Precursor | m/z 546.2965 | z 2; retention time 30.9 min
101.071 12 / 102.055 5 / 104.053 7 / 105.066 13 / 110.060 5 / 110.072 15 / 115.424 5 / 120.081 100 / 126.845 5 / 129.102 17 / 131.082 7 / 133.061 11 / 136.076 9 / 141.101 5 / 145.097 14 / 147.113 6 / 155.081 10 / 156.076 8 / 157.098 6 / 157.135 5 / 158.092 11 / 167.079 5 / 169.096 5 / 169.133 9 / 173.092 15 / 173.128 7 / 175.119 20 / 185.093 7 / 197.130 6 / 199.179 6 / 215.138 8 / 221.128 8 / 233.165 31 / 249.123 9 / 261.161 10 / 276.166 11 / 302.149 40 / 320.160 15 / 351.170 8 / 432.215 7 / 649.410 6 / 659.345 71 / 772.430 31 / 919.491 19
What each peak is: 102.055 (imm. E); 120.081 (imm. F); 145.097 (a2); 155.081 (b2-H2O); 158.092 (y1-NH3); 173.092 (b2); 175.119 (y1); 221.128 (internal-TF-CO); 233.165 (internal-FI-CO); 249.123 (internal-TF); 261.161 (internal-FI); 302.149 (b3-H2O); 320.160 (b3); 432.215 (y4); 659.345 (y6); 772.430 (y7); 919.491 (y8)
Leading candidate: ATFIINGAER
Chance of being right: 0.99
Modifications: none; Molecular formula: C48H78N14O15; Theoretical neutral mass: 1090.5771 Da; Matched intensity: 66%; Bonds covered: 5 of 9; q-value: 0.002; Residues whose order the peaks leave open: A1-T2, I5-N6, G7-E9

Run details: Digestion protease: trypsin. Data were collected with HCD fragmentation on Q Exactive HF.